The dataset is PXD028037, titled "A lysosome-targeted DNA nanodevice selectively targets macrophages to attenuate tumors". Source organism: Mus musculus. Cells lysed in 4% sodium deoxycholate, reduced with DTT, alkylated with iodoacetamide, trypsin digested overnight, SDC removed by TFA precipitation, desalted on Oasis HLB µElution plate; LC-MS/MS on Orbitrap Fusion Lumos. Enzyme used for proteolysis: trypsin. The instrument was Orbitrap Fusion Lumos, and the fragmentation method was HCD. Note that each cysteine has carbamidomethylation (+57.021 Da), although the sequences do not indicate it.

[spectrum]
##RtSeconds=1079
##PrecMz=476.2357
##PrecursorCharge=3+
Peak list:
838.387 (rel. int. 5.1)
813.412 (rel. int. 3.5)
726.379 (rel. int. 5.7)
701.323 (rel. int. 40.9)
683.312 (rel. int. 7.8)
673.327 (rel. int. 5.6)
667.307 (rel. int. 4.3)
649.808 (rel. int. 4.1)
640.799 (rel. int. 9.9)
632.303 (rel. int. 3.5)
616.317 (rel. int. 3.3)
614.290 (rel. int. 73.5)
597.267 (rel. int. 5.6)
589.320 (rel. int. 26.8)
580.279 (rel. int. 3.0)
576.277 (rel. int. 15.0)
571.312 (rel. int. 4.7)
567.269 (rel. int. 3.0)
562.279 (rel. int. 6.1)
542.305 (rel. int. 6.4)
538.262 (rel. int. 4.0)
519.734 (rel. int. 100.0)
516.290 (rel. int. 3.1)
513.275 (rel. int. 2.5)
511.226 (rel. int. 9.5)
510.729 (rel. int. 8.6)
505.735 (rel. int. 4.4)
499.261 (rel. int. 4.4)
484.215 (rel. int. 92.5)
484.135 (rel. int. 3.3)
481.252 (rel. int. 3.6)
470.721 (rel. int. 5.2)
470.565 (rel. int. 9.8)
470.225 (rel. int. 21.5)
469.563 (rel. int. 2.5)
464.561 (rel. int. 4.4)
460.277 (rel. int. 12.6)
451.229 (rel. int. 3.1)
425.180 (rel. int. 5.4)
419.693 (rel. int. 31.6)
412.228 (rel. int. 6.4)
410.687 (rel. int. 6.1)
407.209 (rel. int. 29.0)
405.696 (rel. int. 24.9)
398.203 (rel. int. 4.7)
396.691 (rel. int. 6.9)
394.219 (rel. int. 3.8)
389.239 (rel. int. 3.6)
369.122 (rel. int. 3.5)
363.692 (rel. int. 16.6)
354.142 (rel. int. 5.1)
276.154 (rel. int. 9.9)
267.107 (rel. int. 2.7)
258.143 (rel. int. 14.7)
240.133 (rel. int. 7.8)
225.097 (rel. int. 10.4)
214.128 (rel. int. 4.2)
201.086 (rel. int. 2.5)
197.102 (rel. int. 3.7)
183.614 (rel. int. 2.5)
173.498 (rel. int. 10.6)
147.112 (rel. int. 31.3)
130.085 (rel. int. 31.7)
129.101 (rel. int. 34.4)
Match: RGPTSDSHEALEK
Probability correct: 0.99
Mods: none
Monoisotopic mass: 1425.6848 Da
Precursor error: +0.3 ppm
Explained intensity: 84%
Backbone bonds with an ion: 10 of 12
Species: Mus musculus
Residues the ladder does not order: R1-G2, P3-T4
Annotated peaks:
129.101 y1-H2O
130.085 y1-NH3
147.112 y1
197.102 b2-NH3
201.086 internal EA
214.128 b2
225.097 internal SH
258.143 y2-H2O
267.107 internal HE
276.154 y2
354.142 internal SHE
363.692 y6^2
389.239 y3
394.219 b4-H2O
398.203 y7-H2O^2
407.209 y7^2
410.687 b8-H2O^2
412.228 b4
419.693 b8^2
425.180 internal SHEA
451.229 internal HEAL
460.277 y4
470.565 parent-NH3^3
481.252 b5-H2O
484.215 b9^2
499.261 b5
510.729 b10-H2O^2
511.226 b10-NH3^2
519.734 b10^2
567.269 b11-H2O^2
571.312 y5-H2O
576.277 b11^2
589.320 y5
597.267 b6-NH3
614.290 b6
640.799 b12^2
673.327 a7
683.312 b7-H2O
701.323 b7
726.379 y6
813.412 y7
838.387 b8